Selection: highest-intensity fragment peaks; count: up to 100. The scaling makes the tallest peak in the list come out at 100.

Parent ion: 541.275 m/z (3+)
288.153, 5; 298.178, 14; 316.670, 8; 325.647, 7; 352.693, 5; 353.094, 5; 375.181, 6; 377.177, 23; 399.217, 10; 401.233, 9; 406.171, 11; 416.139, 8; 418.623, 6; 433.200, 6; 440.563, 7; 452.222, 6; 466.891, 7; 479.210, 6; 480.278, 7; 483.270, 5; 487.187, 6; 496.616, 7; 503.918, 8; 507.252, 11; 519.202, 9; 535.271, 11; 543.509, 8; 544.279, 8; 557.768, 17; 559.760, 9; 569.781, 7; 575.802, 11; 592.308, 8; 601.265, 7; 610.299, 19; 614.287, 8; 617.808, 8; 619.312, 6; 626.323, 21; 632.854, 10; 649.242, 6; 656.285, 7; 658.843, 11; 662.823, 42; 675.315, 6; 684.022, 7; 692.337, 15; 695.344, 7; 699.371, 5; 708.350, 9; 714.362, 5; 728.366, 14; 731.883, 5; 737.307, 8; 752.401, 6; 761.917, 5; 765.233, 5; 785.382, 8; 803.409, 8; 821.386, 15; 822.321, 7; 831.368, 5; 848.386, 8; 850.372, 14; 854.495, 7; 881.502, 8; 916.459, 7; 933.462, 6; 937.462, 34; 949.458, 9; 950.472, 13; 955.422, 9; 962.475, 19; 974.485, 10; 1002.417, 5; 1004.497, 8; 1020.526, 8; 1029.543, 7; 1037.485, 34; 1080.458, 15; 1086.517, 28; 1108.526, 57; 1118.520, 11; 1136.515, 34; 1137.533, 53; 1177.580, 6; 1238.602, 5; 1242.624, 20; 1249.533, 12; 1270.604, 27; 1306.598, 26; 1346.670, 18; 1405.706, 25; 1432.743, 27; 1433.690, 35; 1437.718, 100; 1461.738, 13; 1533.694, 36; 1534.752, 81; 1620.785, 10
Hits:
  SPLSTVSFKEHGYLG, probability 99%
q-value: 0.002
Protein match: Reticulon-4 (Rtn4, Q9JK11)
Protein positions: 227-241
Peak identities: 675.315 y6; 803.409 y7; 950.472 y8; 1037.485 y9; 619.312 y11++; 662.823 y12++; 1437.718 y13; 1534.752 y14; 298.178 b3; 1270.604 b12; 1433.690 b13; 785.382 y7-H2O; 933.462 y8-NH3; 1118.520 y10-H2O; 559.760 y10-H2O++; 610.299 y11-H2O++; 1306.598 y12-H2O; 708.350 b13-H2O++; 1242.624 a12; 1405.706 a13; 535.271 precursor-H2O+++; 288.153 internal-STV; 375.181 internal-STVS; 399.217 internal-PLST; 401.233 internal-LSTV; 452.222 internal-KEHG; 487.187 internal-EHGY

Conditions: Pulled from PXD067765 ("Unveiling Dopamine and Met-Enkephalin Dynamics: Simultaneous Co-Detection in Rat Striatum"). Species of origin: Rattus norvegicus. Which protease was used? None; the peptides were measured undigested. These spectra were measured on timsTOF Pro 2.